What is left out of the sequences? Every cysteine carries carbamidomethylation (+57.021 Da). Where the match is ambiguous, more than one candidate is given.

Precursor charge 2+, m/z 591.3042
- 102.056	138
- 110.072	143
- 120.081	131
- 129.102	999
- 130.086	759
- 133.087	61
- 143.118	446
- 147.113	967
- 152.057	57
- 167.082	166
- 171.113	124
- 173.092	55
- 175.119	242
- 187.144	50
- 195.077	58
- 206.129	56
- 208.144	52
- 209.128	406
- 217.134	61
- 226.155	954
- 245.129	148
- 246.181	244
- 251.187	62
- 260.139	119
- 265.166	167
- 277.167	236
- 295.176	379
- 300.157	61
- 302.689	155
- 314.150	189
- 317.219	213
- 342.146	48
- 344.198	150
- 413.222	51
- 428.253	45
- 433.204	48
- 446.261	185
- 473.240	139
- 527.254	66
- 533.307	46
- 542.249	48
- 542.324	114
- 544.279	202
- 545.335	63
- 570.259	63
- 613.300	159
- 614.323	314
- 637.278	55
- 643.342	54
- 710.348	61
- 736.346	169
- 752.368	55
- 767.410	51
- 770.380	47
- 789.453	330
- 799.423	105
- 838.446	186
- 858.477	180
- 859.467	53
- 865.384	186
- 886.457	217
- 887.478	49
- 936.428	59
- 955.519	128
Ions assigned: {"y1 +K": 147.11, "y2 +V": 246.18, "y3 +A": 317.22, "y4 +E": 446.26, "y5 +V": 545.34, "y7 +PF": 789.45, "y9 2+ +PS[+79.9663]": 527.25, "b2 +KP": 226.16, "b5 +S[+79.9663]PF": 637.28, "b6 +V": 736.35, "b7 +E": 865.38, "b7 2+": 433.20, "b8 +A": 936.43, "y1-H2O": 129.10, "y1-NH3": 130.09, "y4-H2O": 428.25, "y8-H3PO4": 858.48, "y9-H3PO4": 955.52, "b2-H2O": 208.14, "b2-NH3": 209.13, "b3-H3PO4": 295.18, "b7-H3PO4": 767.41, "b8-H3PO4": 838.45, "p-H3PO4 2+": 542.32, "int AV-CO": 143.12, "int AV": 171.11, "int PF-CO": 217.13, "int PF": 245.13, "int VEA": 300.16, "int PFV": 344.20, "int PFVE": 473.24, "int PFVEA": 544.28, "int PFVEAV": 643.34, "imm(E)": 102.06, "imm(F)": 120.08}
Ranked matches:
1) KPS[+79.9663]PFVEAVK (very high, 99%)
Mods: phosphorylation on S3
Molecular formula: C52H85N12O17P
Monoisotopic mass: 1180.5893 Da
Mass error: +3.8 ppm
Matched intensity: 73%
Bond coverage: 8 of 9
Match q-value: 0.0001
From protein: DUF500 and UBA/TS-N domain-containing protein (NCU05881, Q7S527)
Order not fixed by the main ion series: P4-F5

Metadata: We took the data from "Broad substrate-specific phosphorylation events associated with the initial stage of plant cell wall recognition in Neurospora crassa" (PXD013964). Sample organism: Neurospora crassa. The sample: strain: FGSC 2489; genotype: wild type; medium: Vogel's salts, pre-grown on 2% sucrose; treatment: cellobiose; dose: 0.5%; time: 2 minute; extract: IMAC phosphopeptide enrichment. The digesting enzyme was trypsin. MS used: Q Exactive.